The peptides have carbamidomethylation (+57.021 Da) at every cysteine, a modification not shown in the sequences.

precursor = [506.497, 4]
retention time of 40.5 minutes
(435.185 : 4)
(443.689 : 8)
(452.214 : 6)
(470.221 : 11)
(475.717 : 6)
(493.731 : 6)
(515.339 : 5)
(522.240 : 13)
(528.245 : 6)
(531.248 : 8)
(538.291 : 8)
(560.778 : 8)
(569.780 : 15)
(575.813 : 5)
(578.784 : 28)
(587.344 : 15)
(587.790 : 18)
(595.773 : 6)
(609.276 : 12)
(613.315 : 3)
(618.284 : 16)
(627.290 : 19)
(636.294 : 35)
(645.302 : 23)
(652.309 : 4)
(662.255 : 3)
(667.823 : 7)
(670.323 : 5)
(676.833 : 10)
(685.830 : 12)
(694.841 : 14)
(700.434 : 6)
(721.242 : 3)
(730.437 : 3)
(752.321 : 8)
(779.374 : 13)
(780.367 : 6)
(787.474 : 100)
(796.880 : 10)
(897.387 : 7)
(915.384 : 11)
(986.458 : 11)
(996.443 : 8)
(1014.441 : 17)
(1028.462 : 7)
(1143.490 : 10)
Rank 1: ESTLGFVDLLRDDYVEK with an aluminium ion in place of three protons (+23.958 Da) (unlocalised) - 0.40
Precursor neutral mass: 2021.959 Da
Fragment assignments:
470.22: b5-H2O
522.24: y8-H2O^2
531.25: y8^2
538.29: y4
578.78: y9-H2O^2
587.79: y9^2
636.29: y5-NH3
645.30: y10^2
676.83: b12-H2O^2
685.83: b12^2
694.84: y11^2
796.88: y13^2

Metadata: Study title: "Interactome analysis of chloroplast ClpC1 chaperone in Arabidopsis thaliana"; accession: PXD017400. Origin (species): Arabidopsis thaliana. Conditions of this sample: material: rosette leaf, StrepTactin affinity eluate. Protease used: trypsin. For these measurements the instrument was Q Exactive.